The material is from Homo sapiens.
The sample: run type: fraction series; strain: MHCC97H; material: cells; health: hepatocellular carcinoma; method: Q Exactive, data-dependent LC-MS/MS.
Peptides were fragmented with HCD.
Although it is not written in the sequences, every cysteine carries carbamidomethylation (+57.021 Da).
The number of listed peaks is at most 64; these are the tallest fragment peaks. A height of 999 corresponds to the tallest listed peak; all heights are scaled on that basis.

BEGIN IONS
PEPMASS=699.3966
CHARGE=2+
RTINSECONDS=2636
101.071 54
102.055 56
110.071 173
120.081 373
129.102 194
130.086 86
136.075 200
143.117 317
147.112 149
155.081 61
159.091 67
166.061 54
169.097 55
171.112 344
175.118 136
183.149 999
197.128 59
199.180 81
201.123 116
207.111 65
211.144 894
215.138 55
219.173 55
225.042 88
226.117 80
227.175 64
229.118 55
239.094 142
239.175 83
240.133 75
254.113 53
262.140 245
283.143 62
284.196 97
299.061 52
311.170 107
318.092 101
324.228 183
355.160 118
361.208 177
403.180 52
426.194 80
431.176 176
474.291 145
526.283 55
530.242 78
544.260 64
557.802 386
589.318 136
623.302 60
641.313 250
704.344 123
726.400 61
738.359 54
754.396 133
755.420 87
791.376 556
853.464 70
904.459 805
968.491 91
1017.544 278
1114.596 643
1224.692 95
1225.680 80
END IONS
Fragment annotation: y_1+ +K 147.112; y_2+ +D 262.140; y_3+ +V 361.208; y_4+ +I 474.291; y_5+ +D 589.318; y_6+ +D 704.344; y_7+ +S 791.376; y_8+ +I 904.459; y_9+ +L 1017.544; y_10+ +P 1114.596; y_10++ 557.802; b_2+ +GL 171.112; b_3+ +I 284.196; y_1-H2O+ 129.102; y_1-NH3+ 130.086; a_2+ 143.117; internal IP-CO 183.149; internal LI-CO 199.180; internal IS 201.123; internal IP 211.144; internal LI 227.175; internal DI 229.118; internal SDD 318.092; internal LIP 324.228; internal ISDD 431.176; internal PLISD 526.283; internal PLISDD 641.313
Call: GLIPLISDDIVDK [99%]
Error: -1.9 ppm | Matched intensity: 70% | Measured neutral mass: 1396.779 Da | Residues whose order the peaks leave open: G1-L2